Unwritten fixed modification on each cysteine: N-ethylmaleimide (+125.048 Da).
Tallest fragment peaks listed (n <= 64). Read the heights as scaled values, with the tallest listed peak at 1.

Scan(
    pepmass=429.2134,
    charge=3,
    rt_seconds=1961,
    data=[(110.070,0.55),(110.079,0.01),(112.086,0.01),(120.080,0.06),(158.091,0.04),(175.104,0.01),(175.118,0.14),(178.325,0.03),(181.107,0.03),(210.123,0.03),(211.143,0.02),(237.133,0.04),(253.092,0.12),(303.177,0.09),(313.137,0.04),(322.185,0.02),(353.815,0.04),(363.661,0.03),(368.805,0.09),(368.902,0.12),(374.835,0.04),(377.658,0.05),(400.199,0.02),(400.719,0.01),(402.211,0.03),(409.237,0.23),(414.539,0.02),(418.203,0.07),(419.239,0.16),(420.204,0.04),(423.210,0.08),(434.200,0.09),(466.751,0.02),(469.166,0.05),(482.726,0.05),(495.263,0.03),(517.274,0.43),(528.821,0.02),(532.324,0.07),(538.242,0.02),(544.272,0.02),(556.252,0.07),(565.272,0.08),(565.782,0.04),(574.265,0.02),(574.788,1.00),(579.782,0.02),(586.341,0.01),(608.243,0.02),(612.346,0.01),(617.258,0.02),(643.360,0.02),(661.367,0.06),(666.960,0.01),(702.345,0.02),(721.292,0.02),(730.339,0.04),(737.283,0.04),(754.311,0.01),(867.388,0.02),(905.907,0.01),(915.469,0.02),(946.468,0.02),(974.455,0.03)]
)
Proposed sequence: HDTDRELPFR
Est. probability: 99%
Modified residues: none | Theoretical neutral mass: 1284.6211 Da | Precursor mass error: -2.1 ppm | Matched intensity: 76% | Order not fixed by the main ion series: none
Labelled peaks: 110.07 is imm H, 112.09 is imm R-NH3, 120.08 is imm F, 158.09 is y1-NH3, 175.12 is y1, 210.12 is y3²⁺, 211.14 is internal-LP, 253.09 is b2, 313.14 is b5²⁺, 322.19 is y2, 377.66 is b6²⁺, 400.72 is y6-NH3²⁺, 402.21 is y3-NH3, 409.24 is y6²⁺, 419.24 is y3, 423.21 is precursor-H2O³⁺, 434.20 is b7²⁺, 466.75 is y7²⁺, 469.17 is b4, 482.73 is b8²⁺, 517.27 is y8²⁺, 532.32 is y4, 565.78 is y9-H2O²⁺, 574.79 is y9²⁺, 608.24 is b5-NH3, 643.36 is y5-H2O, 661.37 is y5, 737.28 is b6-NH3, 754.31 is b6, 867.39 is b7, 915.47 is y7-NH3
Probably mixed in: VHYSSM[Oxidation]FDAGR (3+, m/z 429.19): 237.13 is b2, 303.18 is y3, 400.20 is b3, 418.20 is y4, 565.27 is y5, 574.27 is b5, 721.29 is b6

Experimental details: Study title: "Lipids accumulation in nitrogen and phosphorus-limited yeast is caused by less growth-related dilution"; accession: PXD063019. The study's record names Yarrowia lipolytica and Rhodotorula toruloides. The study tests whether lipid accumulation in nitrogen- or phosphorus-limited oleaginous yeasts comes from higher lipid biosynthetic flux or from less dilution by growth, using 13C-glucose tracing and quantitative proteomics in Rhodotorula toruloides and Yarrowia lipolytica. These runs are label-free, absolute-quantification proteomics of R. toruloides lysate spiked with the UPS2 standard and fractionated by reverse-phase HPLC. Conditions of this sample: strain: IFO0880; material: cells; method: label-free data-dependent acquisition, Orbitrap Fusion Lumos. enzyme=trypsin. The peptide ions were fragmented by HCD.